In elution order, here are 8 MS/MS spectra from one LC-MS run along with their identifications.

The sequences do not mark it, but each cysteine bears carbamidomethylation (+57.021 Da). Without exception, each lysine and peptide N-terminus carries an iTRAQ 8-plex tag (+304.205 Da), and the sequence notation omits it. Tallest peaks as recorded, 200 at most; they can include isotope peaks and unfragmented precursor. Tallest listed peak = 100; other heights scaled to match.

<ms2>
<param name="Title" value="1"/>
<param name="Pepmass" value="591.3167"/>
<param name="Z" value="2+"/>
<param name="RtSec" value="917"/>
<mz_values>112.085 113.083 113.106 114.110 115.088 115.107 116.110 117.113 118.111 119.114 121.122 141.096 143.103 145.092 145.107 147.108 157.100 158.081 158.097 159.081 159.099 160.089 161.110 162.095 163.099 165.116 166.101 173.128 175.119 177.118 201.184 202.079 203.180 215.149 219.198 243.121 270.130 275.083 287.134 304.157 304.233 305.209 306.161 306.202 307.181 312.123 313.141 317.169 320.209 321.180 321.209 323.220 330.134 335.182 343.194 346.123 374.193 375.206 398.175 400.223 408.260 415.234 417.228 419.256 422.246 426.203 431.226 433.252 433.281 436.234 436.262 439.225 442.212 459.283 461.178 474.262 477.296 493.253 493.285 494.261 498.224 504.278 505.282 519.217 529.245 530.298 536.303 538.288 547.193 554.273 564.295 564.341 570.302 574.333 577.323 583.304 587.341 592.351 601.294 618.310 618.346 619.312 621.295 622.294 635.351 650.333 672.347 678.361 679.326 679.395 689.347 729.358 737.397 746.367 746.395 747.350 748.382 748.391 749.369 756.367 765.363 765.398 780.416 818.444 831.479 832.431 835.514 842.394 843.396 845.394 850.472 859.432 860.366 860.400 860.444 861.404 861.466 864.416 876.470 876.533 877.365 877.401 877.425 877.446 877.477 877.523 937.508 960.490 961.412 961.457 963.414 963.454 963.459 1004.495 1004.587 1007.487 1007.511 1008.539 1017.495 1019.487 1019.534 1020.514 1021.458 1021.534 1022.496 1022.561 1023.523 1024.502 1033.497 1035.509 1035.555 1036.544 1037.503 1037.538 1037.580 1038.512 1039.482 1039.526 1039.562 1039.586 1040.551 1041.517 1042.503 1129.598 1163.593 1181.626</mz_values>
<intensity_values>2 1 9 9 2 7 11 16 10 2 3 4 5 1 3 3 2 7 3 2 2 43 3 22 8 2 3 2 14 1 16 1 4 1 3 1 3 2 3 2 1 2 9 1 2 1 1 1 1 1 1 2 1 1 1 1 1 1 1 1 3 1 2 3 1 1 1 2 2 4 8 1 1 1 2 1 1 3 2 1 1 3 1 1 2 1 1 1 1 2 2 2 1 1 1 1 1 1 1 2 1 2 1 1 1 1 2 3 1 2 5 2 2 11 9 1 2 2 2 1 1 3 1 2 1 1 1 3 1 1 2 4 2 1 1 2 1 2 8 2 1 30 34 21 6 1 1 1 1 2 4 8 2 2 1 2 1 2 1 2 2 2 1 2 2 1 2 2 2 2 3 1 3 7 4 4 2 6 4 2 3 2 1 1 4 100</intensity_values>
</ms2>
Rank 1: MGANSLER
Estimated probability: 0.90
Modifications: only the fixed ones
Backbone bonds with an ion: 7 of 7
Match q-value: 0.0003
Protein's organism: Mus musculus
Labelled peaks:
ion	m/z
y1	175.119
y2	304.157
y4	504.278
y5	618.310
y6	689.347
y7	746.367
b1	436.262
b4	678.361
b5	765.398
b7	1007.511
y2-NH3	287.134
y3-NH3	400.223
y5-NH3	601.294
y7-NH3	729.358
a1	408.260
a5	737.397
precursor	1181.626
Imm-R-NH3	112.085
reporter ion	113.106
reporter ion	114.110
reporter ion	115.107
reporter ion	116.110
reporter ion	117.113
reporter ion	118.111
reporter ion	119.114
reporter ion	121.122
y4 isotope	505.282

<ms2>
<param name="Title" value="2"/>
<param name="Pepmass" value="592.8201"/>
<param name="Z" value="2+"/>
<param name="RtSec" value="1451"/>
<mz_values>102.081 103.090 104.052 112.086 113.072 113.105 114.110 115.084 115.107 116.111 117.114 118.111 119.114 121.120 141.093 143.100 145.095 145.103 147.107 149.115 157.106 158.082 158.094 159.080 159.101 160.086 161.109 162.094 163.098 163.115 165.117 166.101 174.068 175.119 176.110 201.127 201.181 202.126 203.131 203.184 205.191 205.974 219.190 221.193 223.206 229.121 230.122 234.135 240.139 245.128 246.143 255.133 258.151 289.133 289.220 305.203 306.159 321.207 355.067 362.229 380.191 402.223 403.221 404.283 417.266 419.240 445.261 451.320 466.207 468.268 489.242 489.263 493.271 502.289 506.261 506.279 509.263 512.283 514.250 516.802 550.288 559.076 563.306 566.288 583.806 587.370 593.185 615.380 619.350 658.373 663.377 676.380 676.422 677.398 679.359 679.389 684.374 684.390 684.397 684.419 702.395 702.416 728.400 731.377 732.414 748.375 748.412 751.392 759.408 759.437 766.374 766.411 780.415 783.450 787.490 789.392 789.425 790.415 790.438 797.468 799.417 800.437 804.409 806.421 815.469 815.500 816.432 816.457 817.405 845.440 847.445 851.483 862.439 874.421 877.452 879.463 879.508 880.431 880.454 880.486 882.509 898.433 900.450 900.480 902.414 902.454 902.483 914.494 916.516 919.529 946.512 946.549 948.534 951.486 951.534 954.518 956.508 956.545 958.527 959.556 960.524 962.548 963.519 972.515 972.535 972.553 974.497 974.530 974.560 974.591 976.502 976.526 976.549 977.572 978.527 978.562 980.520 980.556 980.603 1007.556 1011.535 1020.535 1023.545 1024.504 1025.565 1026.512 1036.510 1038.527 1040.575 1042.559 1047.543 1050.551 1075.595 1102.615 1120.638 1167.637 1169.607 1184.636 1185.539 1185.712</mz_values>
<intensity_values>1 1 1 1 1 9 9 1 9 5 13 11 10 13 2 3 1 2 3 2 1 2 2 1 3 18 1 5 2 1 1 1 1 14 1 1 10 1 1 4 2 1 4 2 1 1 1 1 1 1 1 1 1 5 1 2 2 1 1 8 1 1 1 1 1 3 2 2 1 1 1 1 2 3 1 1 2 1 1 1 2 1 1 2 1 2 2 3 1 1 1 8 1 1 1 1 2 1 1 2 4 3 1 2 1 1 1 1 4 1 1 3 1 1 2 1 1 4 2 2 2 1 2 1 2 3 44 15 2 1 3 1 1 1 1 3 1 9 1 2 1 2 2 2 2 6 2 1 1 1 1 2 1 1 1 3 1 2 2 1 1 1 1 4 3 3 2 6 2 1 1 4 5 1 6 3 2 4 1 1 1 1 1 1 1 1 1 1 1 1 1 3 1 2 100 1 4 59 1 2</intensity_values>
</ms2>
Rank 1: GM[Oxidation]GLSLMR
Estimated probability: 0.90
Modifications: oxidation on M2
Backbone bonds with an ion: 7 of 7
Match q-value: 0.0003
Protein's organism: Mus musculus
Labelled peaks:
ion	m/z
y1	175.119
y2	306.159
y3	419.240
y4	506.279
y5	619.350
y6	676.380
b1	362.229
b2	509.263
b3	566.288
b5	766.411
y1-NH3	158.094
y2-NH3	289.133
y3-NH3	402.223
y4-NH3	489.242
y4-NH3^2	245.128
y6-H2O	658.373
b3-CH4SO	502.289
b4-CH4SO	615.380
precursor	1184.636
Imm-M	104.052
Imm-R-NH3	112.086
reporter ion	113.105
reporter ion	114.110
reporter ion	115.107
reporter ion	116.111
reporter ion	117.114
reporter ion	118.111
reporter ion	119.114
reporter ion	121.120

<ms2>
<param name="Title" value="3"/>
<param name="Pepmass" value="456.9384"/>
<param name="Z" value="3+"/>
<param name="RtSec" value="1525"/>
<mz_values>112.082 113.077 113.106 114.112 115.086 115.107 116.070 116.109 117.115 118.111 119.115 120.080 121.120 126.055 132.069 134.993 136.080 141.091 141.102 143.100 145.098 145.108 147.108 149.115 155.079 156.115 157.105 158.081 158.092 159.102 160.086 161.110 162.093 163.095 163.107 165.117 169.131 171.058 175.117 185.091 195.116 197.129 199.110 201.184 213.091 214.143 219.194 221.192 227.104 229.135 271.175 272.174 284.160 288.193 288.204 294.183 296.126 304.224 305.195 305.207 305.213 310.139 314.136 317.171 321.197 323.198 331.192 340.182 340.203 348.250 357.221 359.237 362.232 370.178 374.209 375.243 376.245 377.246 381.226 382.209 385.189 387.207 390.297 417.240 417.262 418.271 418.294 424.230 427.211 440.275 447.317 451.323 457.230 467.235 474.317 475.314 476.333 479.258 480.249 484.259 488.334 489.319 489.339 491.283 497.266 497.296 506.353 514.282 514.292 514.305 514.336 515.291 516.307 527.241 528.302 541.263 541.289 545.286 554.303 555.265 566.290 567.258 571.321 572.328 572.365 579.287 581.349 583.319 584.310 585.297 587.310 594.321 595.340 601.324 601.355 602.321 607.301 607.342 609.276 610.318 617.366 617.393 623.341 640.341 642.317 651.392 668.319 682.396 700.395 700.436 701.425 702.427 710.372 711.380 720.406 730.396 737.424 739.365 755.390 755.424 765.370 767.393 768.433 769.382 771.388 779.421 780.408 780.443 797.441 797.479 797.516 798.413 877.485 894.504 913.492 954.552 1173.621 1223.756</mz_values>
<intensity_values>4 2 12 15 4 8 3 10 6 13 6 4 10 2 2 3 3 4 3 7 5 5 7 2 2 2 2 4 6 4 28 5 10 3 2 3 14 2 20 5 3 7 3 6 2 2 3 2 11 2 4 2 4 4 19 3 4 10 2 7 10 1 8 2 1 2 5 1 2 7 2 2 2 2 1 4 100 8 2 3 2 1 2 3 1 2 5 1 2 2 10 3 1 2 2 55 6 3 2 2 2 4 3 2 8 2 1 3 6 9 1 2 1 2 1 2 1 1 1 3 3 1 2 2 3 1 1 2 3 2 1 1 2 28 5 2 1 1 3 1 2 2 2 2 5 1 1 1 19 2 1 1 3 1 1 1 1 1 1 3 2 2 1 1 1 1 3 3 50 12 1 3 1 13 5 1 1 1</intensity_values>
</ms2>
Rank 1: AVPPVSPELR
Estimated probability: 0.99
Modifications: only the fixed ones
Backbone bonds with an ion: 9 of 9
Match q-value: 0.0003
Protein's organism: Mus musculus
Labelled peaks:
ion	m/z
y1	175.117
y2	288.204
y3	417.240
y4	514.292
y5	601.324
y6	700.395
y7	797.441
y8	894.504
b1	376.245
b2	475.314
b3	572.365
y1-H2O	157.105
y1-NH3	158.092
y2-NH3	271.175
y4-NH3	497.266
y5-H2O	583.319
y7-NH3	780.408
a1	348.250
a2	447.317
int(SP)	185.091
int(PVS)	284.160
int(PEL)	340.182
int(SPEL)	427.211
int(PPVSPE)	607.301
cleaved tag	305.207
reporter ion	113.106
reporter ion	114.112
reporter ion	115.107
reporter ion	116.109
reporter ion	117.115
reporter ion	118.111
reporter ion	119.115
reporter ion	121.120
b1 isotope	377.246
y4 isotope	515.291
y5 isotope	602.321

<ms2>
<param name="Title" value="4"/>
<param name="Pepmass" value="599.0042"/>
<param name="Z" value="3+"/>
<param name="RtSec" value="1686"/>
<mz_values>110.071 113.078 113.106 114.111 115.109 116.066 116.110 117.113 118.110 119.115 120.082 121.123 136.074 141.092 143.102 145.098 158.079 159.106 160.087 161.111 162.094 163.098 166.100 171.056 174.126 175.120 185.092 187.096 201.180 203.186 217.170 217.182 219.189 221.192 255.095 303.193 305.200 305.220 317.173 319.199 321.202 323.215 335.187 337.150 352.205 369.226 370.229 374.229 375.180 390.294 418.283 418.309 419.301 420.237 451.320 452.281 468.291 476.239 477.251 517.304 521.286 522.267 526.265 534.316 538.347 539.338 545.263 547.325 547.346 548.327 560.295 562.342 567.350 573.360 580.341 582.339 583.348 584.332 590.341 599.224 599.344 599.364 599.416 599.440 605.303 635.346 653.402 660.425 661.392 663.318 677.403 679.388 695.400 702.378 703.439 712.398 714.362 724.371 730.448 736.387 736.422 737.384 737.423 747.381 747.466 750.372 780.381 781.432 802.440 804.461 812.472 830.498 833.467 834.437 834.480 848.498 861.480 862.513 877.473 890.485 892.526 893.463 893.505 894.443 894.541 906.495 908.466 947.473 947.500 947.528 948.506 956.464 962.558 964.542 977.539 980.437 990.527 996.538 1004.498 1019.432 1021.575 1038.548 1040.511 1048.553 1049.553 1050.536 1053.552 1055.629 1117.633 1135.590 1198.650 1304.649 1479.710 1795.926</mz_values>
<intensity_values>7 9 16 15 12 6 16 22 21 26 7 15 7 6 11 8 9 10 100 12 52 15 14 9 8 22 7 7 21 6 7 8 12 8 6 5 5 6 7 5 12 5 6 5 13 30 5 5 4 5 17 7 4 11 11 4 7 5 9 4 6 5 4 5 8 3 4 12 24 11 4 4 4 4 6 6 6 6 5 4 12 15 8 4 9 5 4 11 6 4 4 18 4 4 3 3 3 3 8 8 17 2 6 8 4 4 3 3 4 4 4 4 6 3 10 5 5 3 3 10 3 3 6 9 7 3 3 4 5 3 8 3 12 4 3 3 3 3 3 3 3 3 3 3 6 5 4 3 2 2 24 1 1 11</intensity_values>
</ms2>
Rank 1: IELSTGGPGPNVPPR
Estimated probability: 0.99
Modifications: only the fixed ones
Backbone bonds with an ion: 12 of 14
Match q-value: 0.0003
Protein's organism: Mus musculus
Labelled peaks:
ion	m/z
y1	175.120
y3	369.226
y4	468.291
y5	582.339
y6	679.388
y7	736.422
y8	833.467
y9	890.485
y10	947.500
y11	1048.553
y12	1135.590
b2	547.346
b3	660.425
b4	747.466
b5	848.498
b7	962.558
y3-NH3	352.205
b5-H2O	830.498
a1	390.294
reporter ion	113.106
reporter ion	114.111
reporter ion	115.109
reporter ion	116.110
reporter ion	117.113
reporter ion	118.110
reporter ion	119.115
reporter ion	121.123
y3 isotope	370.229
y7 isotope	737.423

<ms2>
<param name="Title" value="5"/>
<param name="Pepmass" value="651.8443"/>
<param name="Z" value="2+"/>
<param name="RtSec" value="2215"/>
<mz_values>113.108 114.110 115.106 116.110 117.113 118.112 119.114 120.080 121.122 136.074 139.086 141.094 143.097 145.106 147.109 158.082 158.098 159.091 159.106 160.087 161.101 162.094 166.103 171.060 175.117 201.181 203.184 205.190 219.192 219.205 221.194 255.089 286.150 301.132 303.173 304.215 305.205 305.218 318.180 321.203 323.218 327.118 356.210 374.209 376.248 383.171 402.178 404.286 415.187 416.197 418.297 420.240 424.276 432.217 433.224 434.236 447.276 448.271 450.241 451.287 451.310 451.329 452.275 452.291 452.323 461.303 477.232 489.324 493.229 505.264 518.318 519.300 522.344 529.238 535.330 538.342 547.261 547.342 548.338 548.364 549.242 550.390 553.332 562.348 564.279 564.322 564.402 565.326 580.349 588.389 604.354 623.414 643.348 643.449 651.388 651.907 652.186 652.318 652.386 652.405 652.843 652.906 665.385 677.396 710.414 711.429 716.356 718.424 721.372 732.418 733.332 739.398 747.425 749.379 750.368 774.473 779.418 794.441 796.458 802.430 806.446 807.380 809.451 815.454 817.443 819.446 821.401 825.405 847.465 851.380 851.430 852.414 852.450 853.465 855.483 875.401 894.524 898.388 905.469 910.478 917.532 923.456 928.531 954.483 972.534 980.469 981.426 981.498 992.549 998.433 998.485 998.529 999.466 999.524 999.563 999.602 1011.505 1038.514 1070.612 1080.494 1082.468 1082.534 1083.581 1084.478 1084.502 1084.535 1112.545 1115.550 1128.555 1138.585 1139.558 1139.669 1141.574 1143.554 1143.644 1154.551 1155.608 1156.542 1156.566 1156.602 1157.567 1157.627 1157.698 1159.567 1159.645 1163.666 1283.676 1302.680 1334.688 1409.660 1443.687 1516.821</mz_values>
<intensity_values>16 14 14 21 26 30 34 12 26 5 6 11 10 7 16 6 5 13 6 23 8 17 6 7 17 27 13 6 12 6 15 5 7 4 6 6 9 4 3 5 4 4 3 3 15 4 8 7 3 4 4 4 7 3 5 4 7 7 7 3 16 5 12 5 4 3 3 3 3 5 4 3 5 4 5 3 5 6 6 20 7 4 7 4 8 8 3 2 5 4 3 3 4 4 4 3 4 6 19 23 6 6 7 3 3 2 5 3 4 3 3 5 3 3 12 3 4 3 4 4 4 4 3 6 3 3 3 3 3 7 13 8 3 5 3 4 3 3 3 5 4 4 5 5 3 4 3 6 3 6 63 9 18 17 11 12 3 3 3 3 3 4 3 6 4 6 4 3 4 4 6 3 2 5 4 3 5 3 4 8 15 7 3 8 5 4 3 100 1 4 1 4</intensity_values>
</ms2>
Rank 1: FTWNFQR
Estimated probability: 0.90
Modifications: only the fixed ones
Backbone bonds with an ion: 6 of 6
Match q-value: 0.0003
Labelled peaks:
ion	m/z
y1	175.117
y2	303.173
y3	450.241
y4	564.279
y5	750.368
y6	851.430
b1	452.275
b2	553.332
b3	739.398
b4	853.465
b6	1128.555
y2-NH3	286.150
y3-NH3	433.224
y4-NH3	547.261
y5-NH3	733.332
a1	424.276
precursor	1302.680
Imm-W	159.091
reporter ion	113.108
reporter ion	114.110
reporter ion	115.106
reporter ion	116.110
reporter ion	117.113
reporter ion	118.112
reporter ion	119.114
reporter ion	121.122

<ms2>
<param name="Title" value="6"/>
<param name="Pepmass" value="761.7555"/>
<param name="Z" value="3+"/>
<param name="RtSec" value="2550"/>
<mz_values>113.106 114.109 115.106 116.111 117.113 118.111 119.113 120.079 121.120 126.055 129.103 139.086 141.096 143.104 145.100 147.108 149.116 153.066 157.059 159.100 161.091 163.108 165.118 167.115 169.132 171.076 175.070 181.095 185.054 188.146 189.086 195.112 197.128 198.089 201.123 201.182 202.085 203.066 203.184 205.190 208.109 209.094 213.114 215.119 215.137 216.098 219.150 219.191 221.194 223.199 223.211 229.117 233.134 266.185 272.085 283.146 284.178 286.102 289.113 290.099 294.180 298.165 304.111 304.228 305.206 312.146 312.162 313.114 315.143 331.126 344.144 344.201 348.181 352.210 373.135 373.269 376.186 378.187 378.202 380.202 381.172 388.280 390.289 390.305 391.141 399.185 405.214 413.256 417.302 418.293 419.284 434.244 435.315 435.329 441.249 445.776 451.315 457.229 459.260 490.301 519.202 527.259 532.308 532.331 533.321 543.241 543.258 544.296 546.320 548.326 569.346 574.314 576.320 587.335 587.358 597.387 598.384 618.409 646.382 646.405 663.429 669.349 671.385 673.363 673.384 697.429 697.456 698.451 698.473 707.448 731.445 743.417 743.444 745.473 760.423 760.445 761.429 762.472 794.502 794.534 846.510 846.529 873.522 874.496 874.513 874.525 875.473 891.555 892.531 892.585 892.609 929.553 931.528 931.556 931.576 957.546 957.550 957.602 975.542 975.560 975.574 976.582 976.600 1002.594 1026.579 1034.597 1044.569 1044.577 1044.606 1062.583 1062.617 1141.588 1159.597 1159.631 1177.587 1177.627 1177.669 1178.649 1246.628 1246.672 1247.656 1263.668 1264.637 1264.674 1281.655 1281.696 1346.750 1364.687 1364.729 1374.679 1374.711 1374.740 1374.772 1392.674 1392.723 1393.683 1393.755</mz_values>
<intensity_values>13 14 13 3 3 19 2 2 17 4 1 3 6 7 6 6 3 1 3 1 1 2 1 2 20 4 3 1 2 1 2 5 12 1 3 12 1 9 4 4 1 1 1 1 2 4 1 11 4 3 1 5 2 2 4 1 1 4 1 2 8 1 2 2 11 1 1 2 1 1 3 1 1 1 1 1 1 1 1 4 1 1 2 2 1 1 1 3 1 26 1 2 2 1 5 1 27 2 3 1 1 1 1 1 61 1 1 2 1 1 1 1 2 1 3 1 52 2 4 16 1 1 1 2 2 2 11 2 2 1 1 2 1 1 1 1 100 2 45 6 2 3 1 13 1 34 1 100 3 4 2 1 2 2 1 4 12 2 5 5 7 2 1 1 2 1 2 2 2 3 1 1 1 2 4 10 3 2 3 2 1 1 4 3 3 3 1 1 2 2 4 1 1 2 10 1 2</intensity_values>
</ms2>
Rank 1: LDLDLTSDSQPPVFK
Estimated probability: 0.99
Modifications: only the fixed ones
Backbone bonds with an ion: 13 of 14
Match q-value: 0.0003
Protein's organism: Mus musculus
Labelled peaks:
ion	m/z
y1	451.315
y2	598.384
y3	697.456
y4	794.502
y5	891.555
b1	418.293
b2	533.321
b3	646.405
b5	874.525
b6	975.560
b7	1062.583
b8	1177.627
b9	1264.674
b10	1392.723
y6-NH3	1002.594
b4-H2O	743.417
b6-H2O	957.550
b7-H2O	1044.577
b8-H2O	1159.631
b9-H2O	1246.628
b10-H2O	1374.711
a1	390.305
a3	618.409
a7	1034.597
int(TS-CO)	161.091
int(PP-CO)	167.115
int(PV-CO)	169.132
int(TS-H2O)	171.076
int(SD-CO)	175.070
int(SD-H2O)	185.054
int(TS)	189.086
int(PP)	195.112
int(PV)	197.128
int(DL-CO)	201.123
int(SD)	203.066
int(LT)	215.137
int(SQ)	216.098
int(DL)	229.117
int(SDS-H2O)	272.085
int(TSD-H2O)	286.102
int(SDS)	290.099
int(PPV)	294.180
int(TSD)	304.111
int(DLD)	344.144
int(PPVF)	441.249
int(DLDL)	457.229
reporter ion	113.106
reporter ion	114.109
reporter ion	115.106
reporter ion	116.111
reporter ion	117.113
reporter ion	118.111
reporter ion	119.113
reporter ion	121.120

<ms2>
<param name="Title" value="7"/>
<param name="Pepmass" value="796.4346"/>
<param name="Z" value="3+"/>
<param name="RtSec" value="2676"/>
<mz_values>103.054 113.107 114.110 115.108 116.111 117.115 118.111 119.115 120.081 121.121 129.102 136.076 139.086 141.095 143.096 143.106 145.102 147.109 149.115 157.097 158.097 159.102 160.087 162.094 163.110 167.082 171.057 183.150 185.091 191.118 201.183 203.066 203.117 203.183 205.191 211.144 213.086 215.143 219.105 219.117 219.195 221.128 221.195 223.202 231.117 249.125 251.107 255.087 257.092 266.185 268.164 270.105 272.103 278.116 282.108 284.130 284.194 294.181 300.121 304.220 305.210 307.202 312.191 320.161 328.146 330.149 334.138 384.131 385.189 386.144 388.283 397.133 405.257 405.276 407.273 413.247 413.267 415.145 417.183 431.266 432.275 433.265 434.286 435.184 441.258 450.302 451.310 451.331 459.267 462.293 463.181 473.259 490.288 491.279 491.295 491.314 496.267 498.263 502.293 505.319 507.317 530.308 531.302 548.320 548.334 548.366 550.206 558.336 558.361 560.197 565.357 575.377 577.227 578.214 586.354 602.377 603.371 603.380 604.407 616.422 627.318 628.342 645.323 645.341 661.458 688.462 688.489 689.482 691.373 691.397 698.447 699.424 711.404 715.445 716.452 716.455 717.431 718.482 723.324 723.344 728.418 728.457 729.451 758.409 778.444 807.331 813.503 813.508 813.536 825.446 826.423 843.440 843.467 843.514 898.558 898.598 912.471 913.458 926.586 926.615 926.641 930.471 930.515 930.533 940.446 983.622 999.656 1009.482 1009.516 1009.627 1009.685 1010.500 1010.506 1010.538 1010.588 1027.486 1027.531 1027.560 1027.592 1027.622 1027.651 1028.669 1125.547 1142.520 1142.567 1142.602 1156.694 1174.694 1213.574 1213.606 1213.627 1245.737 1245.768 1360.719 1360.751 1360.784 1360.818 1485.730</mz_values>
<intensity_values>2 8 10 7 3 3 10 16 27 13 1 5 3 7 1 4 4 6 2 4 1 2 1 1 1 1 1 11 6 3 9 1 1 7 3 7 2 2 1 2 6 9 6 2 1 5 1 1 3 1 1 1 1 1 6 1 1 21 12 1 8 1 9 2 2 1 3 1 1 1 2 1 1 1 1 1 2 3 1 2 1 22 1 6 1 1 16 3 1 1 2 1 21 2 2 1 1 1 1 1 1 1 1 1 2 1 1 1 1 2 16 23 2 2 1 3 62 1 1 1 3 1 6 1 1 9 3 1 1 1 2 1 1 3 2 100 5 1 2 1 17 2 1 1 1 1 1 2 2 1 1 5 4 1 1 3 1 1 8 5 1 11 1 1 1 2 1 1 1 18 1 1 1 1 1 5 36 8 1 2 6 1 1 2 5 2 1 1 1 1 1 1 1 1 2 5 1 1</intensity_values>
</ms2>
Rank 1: QGLLPLTFADPSDYNK
Estimated probability: 0.99
Modifications: only the fixed ones
Backbone bonds with an ion: 15 of 15
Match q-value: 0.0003
Protein's organism: Mus musculus
Labelled peaks:
ion	m/z
y1	451.310
y2	565.357
y3	728.418
y4	843.440
y5	930.471
y6	1027.531
y7	1142.567
y8	1213.606
b1	433.265
b2	490.288
b3	603.371
b4	716.455
b5	813.508
b6	926.586
b7	1027.651
b8	1174.694
b9	1245.737
b10	1360.784
y1-NH3	434.286
y2-NH3	548.334
y3-NH3	711.404
y4-H2O	825.446
y4-NH3	826.423
y5-H2O	912.471
y5-NH3	913.458
y6-H2O	1009.516
y6-NH3	1010.500
y7-NH3	1125.547
b2-NH3	473.259
b3-NH3	586.354
b4-H2O	698.447
b4-NH3	699.424
b7-H2O	1009.627
b8-H2O	1156.694
a1	405.276
a2	462.293
a3	575.377
a4	688.462
a6	898.598
int(PS-CO)	157.097
int(PS-H2O)	167.082
int(PS)	185.091
int(SD)	203.066
int(LP)	211.144
int(DP)	213.086
int(GLL)	284.194
int(PLT-H2O)	294.181
int(PLT)	312.191
int(FAD)	334.138
int(DPSD)	415.145
int(TFAD)	435.184
int(PSDY)	463.181
int(PLTFAD)	645.323
Imm-Y	136.076
cleaved tag	305.210
reporter ion	113.107
reporter ion	114.110
reporter ion	115.108
reporter ion	116.111
reporter ion	117.115
reporter ion	118.111
reporter ion	119.115
reporter ion	121.121
b2 isotope	491.295

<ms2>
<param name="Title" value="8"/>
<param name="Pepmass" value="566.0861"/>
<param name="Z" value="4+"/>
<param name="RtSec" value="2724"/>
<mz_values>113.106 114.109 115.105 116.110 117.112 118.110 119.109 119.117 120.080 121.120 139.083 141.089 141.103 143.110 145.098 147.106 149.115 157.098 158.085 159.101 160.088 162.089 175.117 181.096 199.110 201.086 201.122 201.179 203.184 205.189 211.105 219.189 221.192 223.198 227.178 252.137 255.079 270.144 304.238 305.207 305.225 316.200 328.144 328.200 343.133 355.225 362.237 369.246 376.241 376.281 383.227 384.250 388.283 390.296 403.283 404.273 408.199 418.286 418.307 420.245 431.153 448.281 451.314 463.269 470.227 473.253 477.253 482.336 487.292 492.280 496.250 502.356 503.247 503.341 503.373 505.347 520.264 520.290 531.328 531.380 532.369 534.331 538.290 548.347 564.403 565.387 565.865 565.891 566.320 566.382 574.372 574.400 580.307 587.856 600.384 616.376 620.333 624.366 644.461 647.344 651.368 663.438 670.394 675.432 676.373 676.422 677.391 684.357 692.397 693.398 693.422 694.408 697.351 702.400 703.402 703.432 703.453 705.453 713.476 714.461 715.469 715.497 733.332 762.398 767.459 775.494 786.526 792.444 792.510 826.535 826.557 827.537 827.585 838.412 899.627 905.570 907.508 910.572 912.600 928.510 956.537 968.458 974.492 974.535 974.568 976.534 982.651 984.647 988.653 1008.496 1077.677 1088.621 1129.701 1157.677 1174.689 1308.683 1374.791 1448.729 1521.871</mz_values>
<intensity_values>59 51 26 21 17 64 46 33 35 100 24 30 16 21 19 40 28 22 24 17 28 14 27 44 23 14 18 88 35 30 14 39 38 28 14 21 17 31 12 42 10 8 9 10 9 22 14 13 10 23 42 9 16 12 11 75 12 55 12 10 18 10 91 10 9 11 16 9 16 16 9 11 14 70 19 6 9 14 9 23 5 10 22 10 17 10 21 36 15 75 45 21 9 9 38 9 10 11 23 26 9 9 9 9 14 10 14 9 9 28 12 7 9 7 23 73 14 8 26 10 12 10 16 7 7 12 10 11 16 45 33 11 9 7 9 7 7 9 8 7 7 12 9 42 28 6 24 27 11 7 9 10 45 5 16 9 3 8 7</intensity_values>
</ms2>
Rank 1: VVAEVGDIPTALVQNK
Estimated probability: 0.90
Modifications: only the fixed ones
Backbone bonds with an ion: 9 of 15
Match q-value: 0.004
Protein's organism: Mus musculus
Labelled peaks:
ion	m/z
y1	451.314
y3	693.422
y5	905.570
y8	1174.689
y8^2	587.856
b1	404.273
b2	503.341
b3	574.372
b4	703.432
b7	974.535
y3-NH3	676.373
y8-NH3	1157.677
y10-NH3^2	693.398
b7-H2O	956.537
a1	376.281
cleaved tag	305.207
reporter ion	113.106
reporter ion	114.109
reporter ion	115.105
reporter ion	116.110
reporter ion	117.112
reporter ion	118.110
reporter ion	119.109
reporter ion	119.117
reporter ion	121.120

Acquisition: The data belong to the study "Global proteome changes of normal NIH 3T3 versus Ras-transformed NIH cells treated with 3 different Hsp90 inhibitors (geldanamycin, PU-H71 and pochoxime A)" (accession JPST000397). Material from Mus musculus was analysed. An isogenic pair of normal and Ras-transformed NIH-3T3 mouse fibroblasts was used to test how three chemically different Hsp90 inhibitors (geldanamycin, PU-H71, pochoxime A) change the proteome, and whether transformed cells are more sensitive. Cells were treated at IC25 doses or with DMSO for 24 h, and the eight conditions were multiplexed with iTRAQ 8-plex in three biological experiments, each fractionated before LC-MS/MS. Recorded for this sample: material: cultured fibroblast cells; time: 24 h treatment; medium: DMEM with 10% fetal bovine serum; mixed in run: normal NIH-3T3 and Ras-transformed NIH-3T3 cells treated with vehicle (DMSO), geldanamycin, PU-H71 or pochoxime A. For digestion, trypsin was used. The measurements were made on TripleTOF 5600.